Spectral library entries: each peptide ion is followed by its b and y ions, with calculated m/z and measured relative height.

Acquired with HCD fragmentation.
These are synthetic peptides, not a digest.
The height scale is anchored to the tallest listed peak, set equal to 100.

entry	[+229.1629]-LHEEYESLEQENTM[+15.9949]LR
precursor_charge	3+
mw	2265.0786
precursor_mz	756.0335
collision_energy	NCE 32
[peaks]
* 369.703[100] "b4++"
* 559.272[68] "b7++"
* 738.398[68] "b4"
* 515.756[67] "b6++"
* 451.234[60] "b5++"
* 343.254[53] "b1"
* 907.430[45] "y7"
* 288.203[41] "y2"
* 1036.473[40] "y8"
* 480.313[31] "b2"
* 779.372[31] "y6"
* 1030.504[31] "b6"
* 175.119[27] "y1"
* 650.329[27] "y5"
* 609.356[24] "b3"
* 901.462[24] "b5"
* 1117.536[21] "b7"
* 305.182[20] "b3++"
* 536.286[15] "y4"
* 680.335[13] "b9++"
* 1236.589[13] "y10"
* 435.238[9] "y3"
* 1230.620[9] "b8"
* 1149.557[8] "y9"
* 1359.663[8] "b9"
* 744.364[7] "b10++"
* 240.660[4] "b2++"
* 454.219[4] "y7++"
* 615.814[4] "b8++"

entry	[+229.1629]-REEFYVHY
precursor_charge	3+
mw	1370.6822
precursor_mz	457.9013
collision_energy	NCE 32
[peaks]
* 477.748[100] "b5++"
* 527.282[61] "b6++"
* 954.488[46] "b5"
* 396.216[20] "b4++"
* 322.682[15] "b3++"
* 1053.557[15] "b6"
* 319.140[14] "y2"
* 182.081[13] "y1"
* 791.425[11] "b4"
* 595.811[6] "b7++"
* 644.357[4] "b3"
* 193.639[2] "b1++"
* 418.208[2] "y3"
* 258.161[1] "b2++"
* 386.271[1] "b1"

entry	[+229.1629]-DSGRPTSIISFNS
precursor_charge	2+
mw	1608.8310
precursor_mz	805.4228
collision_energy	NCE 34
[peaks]
* 622.346[100] "b10++"
* 752.901[92] "b12++"
* 345.197[89] "b1"
* 578.830[61] "b9++"
* 522.288[48] "b8++"
* 695.880[43] "b11++"
* 220.093[35] "y2"
* 465.746[27] "b7++"
* 1265.648[21] "y12"
* 645.352[18] "b4"
* 1043.568[15] "b8"
* 1156.652[12] "b9"
* 432.229[11] "b2"
* 367.161[8] "y3"
* 1243.684[8] "b10"
* 422.230[6] "b6++"
* 930.484[5] "b7"
* 1178.616[5] "y11"
* 1390.753[5] "b11"
* 106.050[4] "y1"
* 489.251[4] "b3"

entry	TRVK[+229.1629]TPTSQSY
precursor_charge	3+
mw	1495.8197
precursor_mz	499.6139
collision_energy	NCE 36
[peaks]
* 182.081[100] "y1"
* 614.864[88] "b9++"
* 507.319[49] "b7++"
* 550.835[45] "b8++"
* 408.269[40] "b5++"
* 269.113[37] "y2"
* 658.380[17] "b10++"
* 357.745[8] "b4++"
* 258.156[5] "b2"

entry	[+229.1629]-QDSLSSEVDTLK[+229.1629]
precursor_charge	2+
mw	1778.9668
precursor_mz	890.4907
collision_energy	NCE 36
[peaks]
* 590.407[100] "y3"
* 376.276[94] "y1"
* 473.256[91] "b2"
* 1190.574[68] "b9"
* 976.478[43] "b7"
* 560.288[37] "b3"
* 1107.609[37] "y8"
* 1307.726[36] "y10"
* 358.229[33] "b1"
* 489.360[32] "y2"
* 705.434[30] "y4"
* 1422.753[29] "y11"
* 673.372[26] "b4"
* 804.503[26] "y5"
* 1291.621[22] "b10"
* 1020.577[21] "y7"
* 1075.547[18] "b8"
* 760.404[17] "b5"
* 1404.706[17] "b11"
* 933.545[7] "y6"
* 847.436[6] "b6"

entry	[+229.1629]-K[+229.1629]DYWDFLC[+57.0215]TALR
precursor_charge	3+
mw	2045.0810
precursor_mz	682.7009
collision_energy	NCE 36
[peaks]
* 351.731[100] "b2++"
* 583.816[90] "b5++"
* 880.471[42] "y7"
* 657.350[36] "b6++"
* 175.119[31] "y1"
* 713.892[20] "b7++"
* 1344.641[18] "y10"
* 995.498[17] "y8"
* 433.263[16] "b3++"
* 620.318[15] "y5"
* 733.403[11] "y6"
* 793.908[10] "b8++"
* 526.302[9] "b4++"
* 1181.577[9] "y9"
* 844.431[7] "b9++"
* 936.492[7] "b11++"
* 460.288[6] "y4"
* 879.950[6] "b10++"
* 294.218[4] "b1++"
* 702.455[4] "b2"
* 1459.667[4] "y11"
* 359.240[3] "y3"
* 1166.625[3] "b5"
* 288.203[2] "y2"
* 865.518[2] "b3"
* 587.428[1] "b1"
* 1313.693[1] "b6"
* 1426.777[1] "b7"

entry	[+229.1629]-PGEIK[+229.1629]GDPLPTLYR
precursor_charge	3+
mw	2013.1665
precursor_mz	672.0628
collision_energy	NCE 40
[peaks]
* 859.504[100] "y7"
* 578.342[75] "b7++"
* 175.119[21] "y1"
* 683.411[16] "b9++"
* 513.287[14] "b3"
* 649.367[11] "y5"
* 626.371[5] "b4"
* 626.869[5] "b8++"
* 782.461[4] "b11++"
* 338.182[3] "y2"
* 384.244[3] "b2"
* 492.318[3] "b5++"
* 520.829[3] "b6++"
* 751.451[3] "y11++"
* 920.535[3] "b13++"
* 1031.552[3] "y9"
* 451.266[2] "y3"
* 694.909[2] "y10++"
* 844.483[2] "y13++"
* 1155.677[2] "b7"
* 552.314[1] "y4"
* 762.451[1] "y6"
* 1388.810[1] "y10"
* 1630.937[1] "y12"
* 1687.958[1] "y13"

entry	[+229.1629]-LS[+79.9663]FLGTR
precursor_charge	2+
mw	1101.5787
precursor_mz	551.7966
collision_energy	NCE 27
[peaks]
* 593.341[100] "y5"
* 333.188[57] "y3"
* 510.253[43] "b2"
* 175.119[42] "y1"
* 770.405[35] "b4"
* 446.272[21] "y4"
* 276.167[14] "y2"
* 343.254[13] "b1"
* 827.427[8] "b5"
* 657.321[6] "b3"
* 760.339[6] "y6"

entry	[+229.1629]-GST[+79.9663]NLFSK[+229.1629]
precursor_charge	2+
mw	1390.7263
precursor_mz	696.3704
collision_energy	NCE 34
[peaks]
* 837.503[100] "y5"
* 610.376[78] "y3"
* 463.308[71] "y2"
* 376.276[62] "y1"
* 723.460[33] "y4"
* 287.192[31] "b1"
* 374.224[27] "b2"
* 555.238[17] "b3"
* 782.365[15] "b5"
* 669.281[10] "b4"
* 929.433[10] "b6"

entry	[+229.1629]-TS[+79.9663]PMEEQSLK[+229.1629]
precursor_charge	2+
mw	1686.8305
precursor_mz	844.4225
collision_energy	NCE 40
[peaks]
* 376.276[100] "y1"
* 331.218[41] "b1"
* 576.392[40] "y3"
* 489.360[28] "y2"
* 1190.629[26] "y8"
* 704.450[23] "y4"
* 833.493[16] "y5"
* 962.536[11] "y6"
* 498.216[7] "b2"
* 1093.576[5] "y7"
* 855.352[4] "b5"

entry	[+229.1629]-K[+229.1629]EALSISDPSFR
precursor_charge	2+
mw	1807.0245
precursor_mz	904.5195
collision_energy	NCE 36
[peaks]
* 506.272[100] "y4"
* 1302.767[43] "b8"
* 651.887[8] "b8++"
* 175.119[7] "y1"
* 587.428[6] "b1"
* 716.471[6] "b2"
* 900.592[5] "b4"
* 987.624[5] "b5"
* 787.508[4] "b3"
* 1100.708[3] "b6"
* 1092.568[2] "y10"
* 1187.740[2] "b7"
* 1221.611[2] "y11"
* 322.187[1] "y2"
* 908.447[1] "y8"
* 1633.920[1] "b11"